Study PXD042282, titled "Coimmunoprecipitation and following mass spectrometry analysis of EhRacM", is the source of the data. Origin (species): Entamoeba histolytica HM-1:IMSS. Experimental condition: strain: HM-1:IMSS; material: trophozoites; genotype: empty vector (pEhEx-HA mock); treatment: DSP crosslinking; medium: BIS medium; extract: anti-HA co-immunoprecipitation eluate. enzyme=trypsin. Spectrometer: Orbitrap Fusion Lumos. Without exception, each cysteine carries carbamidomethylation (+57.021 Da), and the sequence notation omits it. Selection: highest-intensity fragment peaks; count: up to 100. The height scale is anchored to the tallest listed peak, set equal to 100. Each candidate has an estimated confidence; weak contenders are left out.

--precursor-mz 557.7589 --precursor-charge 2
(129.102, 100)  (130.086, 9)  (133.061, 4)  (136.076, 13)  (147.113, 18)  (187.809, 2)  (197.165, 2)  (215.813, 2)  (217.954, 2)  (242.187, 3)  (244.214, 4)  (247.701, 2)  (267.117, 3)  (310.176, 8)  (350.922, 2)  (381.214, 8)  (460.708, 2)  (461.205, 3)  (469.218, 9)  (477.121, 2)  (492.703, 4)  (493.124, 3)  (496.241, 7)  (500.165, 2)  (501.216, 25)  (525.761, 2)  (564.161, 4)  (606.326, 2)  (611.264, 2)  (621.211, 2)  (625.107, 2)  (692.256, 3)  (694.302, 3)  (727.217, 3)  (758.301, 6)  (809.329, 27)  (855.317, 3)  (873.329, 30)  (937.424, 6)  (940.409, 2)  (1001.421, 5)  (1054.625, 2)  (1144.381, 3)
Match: IKDM[+15.9949]DDAYK (very strong, 99%)
Mods: oxidation on M4
Theoretical neutral mass: 1113.5012 Da
Error: +1.8 ppm
Intensity explained: 84%
Bonds covered: 8 of 8
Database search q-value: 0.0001
Species: Entamoeba histolytica
Neutral mass: 1113.503 Da
Residues whose order the peaks leave open: none
What each peak is: 147.113 (y1), 310.176 (y2), 381.214 (y3), 496.241 (y4), 611.264 (y5), 758.301 (y6), 873.329 (y7), 1001.421 (y8), 501.216 (y8++), 242.187 (b2), 129.102 (y1-H2O), 130.086 (y1-NH3), 694.302 (y6-CH4SO), 809.329 (y7-CH4SO), 855.317 (y7-H2O), 937.424 (y8-CH4SO), 469.218 (y8-CH4SO++), 492.703 (y8-NH3++), 525.761 (precursor-CH4SO++), 493.124 (internal DM[+15.9949]DD), 136.076 (Imm-Y)